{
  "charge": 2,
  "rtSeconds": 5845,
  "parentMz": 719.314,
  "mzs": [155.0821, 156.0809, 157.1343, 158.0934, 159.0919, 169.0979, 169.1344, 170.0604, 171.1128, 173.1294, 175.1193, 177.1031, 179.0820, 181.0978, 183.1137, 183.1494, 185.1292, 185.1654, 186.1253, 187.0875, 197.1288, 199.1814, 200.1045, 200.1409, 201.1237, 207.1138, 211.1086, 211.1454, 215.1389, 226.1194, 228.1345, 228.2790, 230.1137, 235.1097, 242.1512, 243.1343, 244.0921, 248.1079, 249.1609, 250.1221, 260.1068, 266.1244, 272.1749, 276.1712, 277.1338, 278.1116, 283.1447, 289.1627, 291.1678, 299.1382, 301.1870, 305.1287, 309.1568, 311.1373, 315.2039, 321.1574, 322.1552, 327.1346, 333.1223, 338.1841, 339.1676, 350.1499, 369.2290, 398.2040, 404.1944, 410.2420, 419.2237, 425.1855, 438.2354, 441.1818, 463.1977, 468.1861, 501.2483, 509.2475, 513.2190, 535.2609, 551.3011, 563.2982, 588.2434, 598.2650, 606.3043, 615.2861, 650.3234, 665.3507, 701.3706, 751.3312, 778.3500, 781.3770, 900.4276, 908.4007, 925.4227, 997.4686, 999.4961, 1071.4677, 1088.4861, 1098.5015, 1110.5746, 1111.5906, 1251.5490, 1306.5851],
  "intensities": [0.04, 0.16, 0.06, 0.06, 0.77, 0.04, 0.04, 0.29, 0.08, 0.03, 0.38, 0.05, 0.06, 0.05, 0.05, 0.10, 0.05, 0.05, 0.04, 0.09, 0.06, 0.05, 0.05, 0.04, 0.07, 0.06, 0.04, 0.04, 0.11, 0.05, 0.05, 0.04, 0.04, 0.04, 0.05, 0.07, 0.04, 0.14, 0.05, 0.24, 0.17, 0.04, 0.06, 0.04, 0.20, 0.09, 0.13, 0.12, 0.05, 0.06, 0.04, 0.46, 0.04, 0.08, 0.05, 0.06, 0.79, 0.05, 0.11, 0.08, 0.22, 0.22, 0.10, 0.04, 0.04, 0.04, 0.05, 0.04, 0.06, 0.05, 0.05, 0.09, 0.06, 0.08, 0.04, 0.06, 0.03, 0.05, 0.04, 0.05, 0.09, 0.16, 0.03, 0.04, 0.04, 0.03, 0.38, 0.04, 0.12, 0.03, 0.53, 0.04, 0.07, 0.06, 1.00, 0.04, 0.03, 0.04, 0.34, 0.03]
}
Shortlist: {"WYYFYNYYR": "firm, 99%"}
Elemental formula: C75H84N14O16 | Explained intensity: 50% | Bonds covered: 8 of 8 | Protein: Vitellogenin domain-containing protein (101743290, A0A8R2M810) | Organism: Bombyx mori
Annotation: 158.0934 [y(1)-NH3]; 159.0919 [immonium W]; 175.1193 [y(1)]; 278.1116 [YN internal]; 283.1447 [YF-CO internal]; 299.1382 [YY-CO internal]; 311.1373 [YF internal]; 321.1574 [y(2)-NH3]; 322.1552 [a(2)]; 327.1346 [YY internal]; 338.1841 [y(2)]; 350.1499 [b(2)]; 425.1855 [FYN internal]; 501.2483 [y(3)]; 513.2190 [b(3)]; 588.2434 [YFYN internal]; 598.2650 [y(4)-NH3]; 615.2861 [y(4)]; 778.3500 [y(5)]; 908.4007 [y(6)-NH3]; 925.4227 [y(6)]; 1071.4677 [y(7)-NH3]; 1088.4861 [y(7)]; 1251.5490 [y(8)]

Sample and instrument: Taxonomy: Bombyx mori. Sample details: material: whole animal; time: egg, freshly laid (white); stage: egg. Cleavage enzyme: trypsin. Fragmentation was carried out by HCD, with Orbitrap Exploris 480 as the instrument.